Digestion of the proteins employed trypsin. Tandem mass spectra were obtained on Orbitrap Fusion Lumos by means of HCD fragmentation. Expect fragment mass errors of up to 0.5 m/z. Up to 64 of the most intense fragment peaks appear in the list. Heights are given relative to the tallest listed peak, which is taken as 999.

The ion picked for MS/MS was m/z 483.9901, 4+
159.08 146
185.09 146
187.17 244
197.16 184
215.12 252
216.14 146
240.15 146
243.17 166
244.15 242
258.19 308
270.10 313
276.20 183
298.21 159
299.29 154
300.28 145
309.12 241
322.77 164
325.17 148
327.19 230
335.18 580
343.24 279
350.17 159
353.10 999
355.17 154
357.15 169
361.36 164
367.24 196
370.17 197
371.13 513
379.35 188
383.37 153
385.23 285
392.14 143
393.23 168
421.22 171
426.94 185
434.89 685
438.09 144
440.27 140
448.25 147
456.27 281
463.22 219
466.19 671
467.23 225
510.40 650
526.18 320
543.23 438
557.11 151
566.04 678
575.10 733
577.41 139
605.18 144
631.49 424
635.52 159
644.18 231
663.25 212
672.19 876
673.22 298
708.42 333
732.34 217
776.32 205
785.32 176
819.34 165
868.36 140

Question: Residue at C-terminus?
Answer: Lysine, written K.

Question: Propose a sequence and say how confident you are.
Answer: GERAEELENELHHLEK
Match probability: 0.99

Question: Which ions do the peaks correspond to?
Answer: y2 276.20, y4 526.18, y5 663.25, y6 776.32, y8^2 510.40, y9^2 575.10, y10^2 631.49, b2 187.17, b3 343.24, b5 543.23, b6 672.19, b7 785.32, b7^2 393.23, b3-H2O 325.17, a2 159.08, b6 iso1 673.22

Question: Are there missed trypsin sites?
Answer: 1, on the C-terminal side of R3.

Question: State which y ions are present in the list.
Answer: y2, y4, y5, y6, y8, y9 and y10.

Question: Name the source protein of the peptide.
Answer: Girdin (CCDC88A, Q3V6T2, Homo sapiens), residues 624 to 639.

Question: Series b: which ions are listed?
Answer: b2, b3, b5, b6 and b7.